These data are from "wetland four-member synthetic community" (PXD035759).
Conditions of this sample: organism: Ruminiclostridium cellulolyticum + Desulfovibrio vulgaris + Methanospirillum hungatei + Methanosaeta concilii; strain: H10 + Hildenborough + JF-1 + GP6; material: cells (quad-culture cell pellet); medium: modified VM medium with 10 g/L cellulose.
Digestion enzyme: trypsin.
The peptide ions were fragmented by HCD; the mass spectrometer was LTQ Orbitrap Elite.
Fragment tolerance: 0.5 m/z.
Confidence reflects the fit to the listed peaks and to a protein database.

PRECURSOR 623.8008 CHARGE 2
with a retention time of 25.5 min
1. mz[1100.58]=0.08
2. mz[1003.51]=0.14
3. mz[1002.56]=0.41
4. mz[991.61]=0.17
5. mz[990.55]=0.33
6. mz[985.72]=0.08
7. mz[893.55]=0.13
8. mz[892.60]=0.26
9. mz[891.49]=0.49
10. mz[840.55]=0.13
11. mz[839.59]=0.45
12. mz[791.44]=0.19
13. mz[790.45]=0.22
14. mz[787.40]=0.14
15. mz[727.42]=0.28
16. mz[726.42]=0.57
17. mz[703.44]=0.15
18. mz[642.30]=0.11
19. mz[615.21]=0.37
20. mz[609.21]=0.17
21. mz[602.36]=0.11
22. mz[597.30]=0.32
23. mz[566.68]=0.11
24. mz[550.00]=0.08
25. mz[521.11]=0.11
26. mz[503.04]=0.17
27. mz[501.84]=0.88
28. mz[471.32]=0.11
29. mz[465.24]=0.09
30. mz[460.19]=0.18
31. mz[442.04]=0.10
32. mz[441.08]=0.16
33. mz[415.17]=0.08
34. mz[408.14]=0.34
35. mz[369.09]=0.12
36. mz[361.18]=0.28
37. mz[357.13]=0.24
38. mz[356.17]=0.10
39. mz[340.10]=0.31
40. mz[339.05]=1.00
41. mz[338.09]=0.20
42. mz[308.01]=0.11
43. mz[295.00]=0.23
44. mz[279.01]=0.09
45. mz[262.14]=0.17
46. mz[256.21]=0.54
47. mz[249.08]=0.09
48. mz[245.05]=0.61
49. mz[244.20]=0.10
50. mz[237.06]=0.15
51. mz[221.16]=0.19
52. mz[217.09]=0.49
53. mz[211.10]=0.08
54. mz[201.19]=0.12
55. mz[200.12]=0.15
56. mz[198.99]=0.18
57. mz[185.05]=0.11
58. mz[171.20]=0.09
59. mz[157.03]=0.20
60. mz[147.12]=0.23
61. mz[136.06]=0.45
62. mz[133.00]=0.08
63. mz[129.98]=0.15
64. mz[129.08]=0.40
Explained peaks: [(147.12, "y1 +K"), (262.14, "y2 +D"), (361.18, "y3 +V"), (460.19, "y4 +V"), (597.30, "y5 +H"), (726.42, "y6 +E"), (839.59, "y7 +L"), (1002.56, "y8 +Y"), (501.84, "y8++"), (245.05, "b2 +DE"), (408.14, "b3 +Y"), (521.11, "b4 +L"), (787.40, "b6 +EH"), (1100.58, "b9 +VVD"), (129.08, "y1-H2O"), (217.09, "a2"), (615.21, "prec-H2O++"), (136.06, "immonium Y"), (727.42, "y6 13C"), (840.55, "y7 13C"), (1003.51, "y8 13C")]
Candidate sequences:
  DEYLEHVVDK	0.99
Modified residues: none
Calculated monoisotopic mass: 1245.5877 Da
Cleavages seen: 8 of 9
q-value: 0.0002
Protein match: Respiratory-chain NADH dehydrogenase domain 51 kDa subunit (Ccel_2304, B8I4Y7)
Location: 546-555
Organism: Ruminiclostridium cellulolyticum
Precursor neutral mass: 1245.587 Da